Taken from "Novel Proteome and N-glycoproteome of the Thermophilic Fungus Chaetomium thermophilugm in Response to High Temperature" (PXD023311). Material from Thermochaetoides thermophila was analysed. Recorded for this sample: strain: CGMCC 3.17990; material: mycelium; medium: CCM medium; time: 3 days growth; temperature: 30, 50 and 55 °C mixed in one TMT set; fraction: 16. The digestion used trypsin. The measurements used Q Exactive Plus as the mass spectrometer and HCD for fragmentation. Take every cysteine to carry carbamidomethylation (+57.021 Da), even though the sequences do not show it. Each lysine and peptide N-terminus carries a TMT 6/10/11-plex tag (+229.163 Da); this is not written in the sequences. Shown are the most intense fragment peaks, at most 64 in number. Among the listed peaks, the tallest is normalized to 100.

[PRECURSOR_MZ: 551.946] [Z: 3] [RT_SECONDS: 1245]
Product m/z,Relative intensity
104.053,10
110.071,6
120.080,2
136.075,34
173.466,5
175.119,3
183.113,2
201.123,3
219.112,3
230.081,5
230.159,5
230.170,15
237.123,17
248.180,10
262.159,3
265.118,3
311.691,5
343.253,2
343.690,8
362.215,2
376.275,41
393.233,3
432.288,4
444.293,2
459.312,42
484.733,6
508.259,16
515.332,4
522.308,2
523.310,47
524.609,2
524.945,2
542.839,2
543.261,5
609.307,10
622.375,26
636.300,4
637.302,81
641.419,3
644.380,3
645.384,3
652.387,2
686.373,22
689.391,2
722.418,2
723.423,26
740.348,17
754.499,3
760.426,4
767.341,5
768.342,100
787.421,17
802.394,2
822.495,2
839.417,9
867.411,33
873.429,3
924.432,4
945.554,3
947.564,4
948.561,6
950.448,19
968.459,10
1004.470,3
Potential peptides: {"YDEMVTYM[+15.9949]K": "99%"}
Cleavages seen: 8 of 8; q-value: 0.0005; Protein match: 14-3-3 domain-containing protein (CTHT_0054160, G0SBN0); Measured neutral mass: 1652.816 Da; Stretches of unproven order: none
Marked peaks: 376.275 y(1) | 523.310 y(2) | 262.159 y(2) 2+ | 686.373 y(3) | 343.690 y(3) 2+ | 787.421 y(4) | 393.233 b(1) | 508.259 b(2) | 637.302 b(3) | 768.342 b(4) | 867.411 b(5) | 968.459 b(6) | 459.312 y(2)-CH4SO | 230.159 y(2)-CH4SO 2+ | 622.375 y(3)-CH4SO | 311.691 y(3)-CH4SO 2+ | 723.423 y(4)-CH4SO | 822.495 y(5)-CH4SO | 950.448 b(6)-H2O | 609.307 a(3) | 740.348 a(4) | 839.417 a(5) | 183.113 VT-H2O internal | 201.123 VT internal | 237.123 TY-CO internal | 265.118 TY internal | 104.053 imm M | 136.075 imm Y | 230.170 cleaved tag